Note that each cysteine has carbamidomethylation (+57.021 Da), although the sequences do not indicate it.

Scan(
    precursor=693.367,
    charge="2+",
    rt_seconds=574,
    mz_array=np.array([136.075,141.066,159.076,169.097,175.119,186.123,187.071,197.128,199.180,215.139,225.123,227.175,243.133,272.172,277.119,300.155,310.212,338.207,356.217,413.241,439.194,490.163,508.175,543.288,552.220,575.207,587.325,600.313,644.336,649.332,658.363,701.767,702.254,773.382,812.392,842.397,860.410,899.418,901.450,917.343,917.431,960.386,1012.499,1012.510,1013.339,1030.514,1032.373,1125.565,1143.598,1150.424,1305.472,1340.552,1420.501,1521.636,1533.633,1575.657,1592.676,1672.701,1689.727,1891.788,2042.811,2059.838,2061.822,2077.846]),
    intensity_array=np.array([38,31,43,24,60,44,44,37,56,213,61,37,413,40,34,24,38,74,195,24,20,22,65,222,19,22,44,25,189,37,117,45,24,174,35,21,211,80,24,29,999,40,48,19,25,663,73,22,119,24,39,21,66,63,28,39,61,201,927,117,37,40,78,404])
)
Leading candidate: ELILGSETPSSPR
Confidence: confident, 99%
Formula: C59H100N16O22; Monoisotopic mass: 1384.7198 Da; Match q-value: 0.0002; Residues the ladder does not order: E1-L2, P9-S11
Fragment annotation: y(1) 175.119; y(2) 272.172; y(5) 543.288; y(6) 644.336; y(7) 773.382; y(8) 860.410; y(9) 917.431; y(10) 1030.514; y(11) 1143.598; b(2) 243.133; b(3) 356.217; y(8)-H2O 842.397; y(9)-H2O 899.418; y(10)-H2O 1012.510; b(2)-H2O 225.123; b(3)-H2O 338.207; a(2) 215.139; internal LI-CO 199.180; internal LI 227.175

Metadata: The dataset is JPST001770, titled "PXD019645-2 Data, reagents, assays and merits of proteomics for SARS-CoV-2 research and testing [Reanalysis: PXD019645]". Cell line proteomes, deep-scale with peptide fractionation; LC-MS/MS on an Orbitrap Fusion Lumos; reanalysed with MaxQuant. Protease: trypsin. The mass spectrometer used for acquisition was Orbitrap Fusion Lumos.